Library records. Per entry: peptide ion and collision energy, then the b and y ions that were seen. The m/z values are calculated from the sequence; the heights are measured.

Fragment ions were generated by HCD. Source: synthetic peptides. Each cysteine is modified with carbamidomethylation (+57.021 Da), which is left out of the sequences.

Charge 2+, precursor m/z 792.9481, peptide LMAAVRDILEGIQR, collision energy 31
175.119 Th, 65 y_1
245.132 Th, 25 b_2
303.178 Th, 13 y_2
316.169 Th, 19 b_3
387.206 Th, 14 b_4
473.283 Th, 100 y_4
486.274 Th, 3 b_5
550.315 Th, 4 y_9^2
585.321 Th, 7 b_11^2
599.849 Th, 4 y_10^2
602.326 Th, 12 y_5
635.367 Th, 8 y_11^2
642.376 Th, 15 b_6
670.886 Th, 9 y_12^2
705.892 Th, 4 b_13^2
715.410 Th, 19 y_6
757.403 Th, 47 b_7
828.494 Th, 51 y_7
870.487 Th, 11 b_8
943.521 Th, 30 y_8
983.571 Th, 17 b_9
1112.613 Th, 75 b_10
1169.635 Th, 21 b_11
1282.719 Th, 21 b_12
1410.777 Th, 28 b_13

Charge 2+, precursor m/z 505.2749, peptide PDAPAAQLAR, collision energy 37
175.119 Th, 35 y_1
213.087 Th, 100 b_2
246.156 Th, 3 y_2
284.124 Th, 32 b_3
363.716 Th, 25 y_7^2
487.299 Th, 8 y_4
558.336 Th, 24 y_5
629.373 Th, 28 y_6
726.426 Th, 93 y_7
797.463 Th, 43 y_8
912.490 Th, 34 y_9

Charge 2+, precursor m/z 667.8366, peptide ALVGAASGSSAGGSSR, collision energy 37
175.119 Th, 20 y_1
185.128 Th, 58 b_2
262.151 Th, 4 y_2
284.197 Th, 9 b_3
341.218 Th, 14 b_4
463.226 Th, 23 y_5
534.263 Th, 8 y_6
621.295 Th, 22 y_7
708.327 Th, 25 y_8
765.349 Th, 51 y_9
852.381 Th, 100 y_10
923.418 Th, 69 y_11
994.455 Th, 21 y_12
1051.476 Th, 86 y_13
1150.545 Th, 13 y_14

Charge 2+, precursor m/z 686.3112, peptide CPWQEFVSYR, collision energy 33
175.119 Th, 65 y_1
425.214 Th, 43 y_3
444.170 Th, 45 b_3
524.283 Th, 31 y_4
606.296 Th, 28 y_9^2
671.351 Th, 47 y_5
800.394 Th, 98 y_6
928.452 Th, 100 y_7
1114.532 Th, 82 y_8

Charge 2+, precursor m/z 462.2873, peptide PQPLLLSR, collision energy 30
175.119 Th, 2 y_1
226.119 Th, 43 b_2
262.151 Th, 2 y_2
301.205 Th, 1 y_5^2
349.732 Th, 7 y_6^2
375.235 Th, 3 y_3
436.255 Th, 1 b_4
488.319 Th, 5 y_4
601.403 Th, 3 y_5
698.456 Th, 100 y_6
826.515 Th, 3 y_7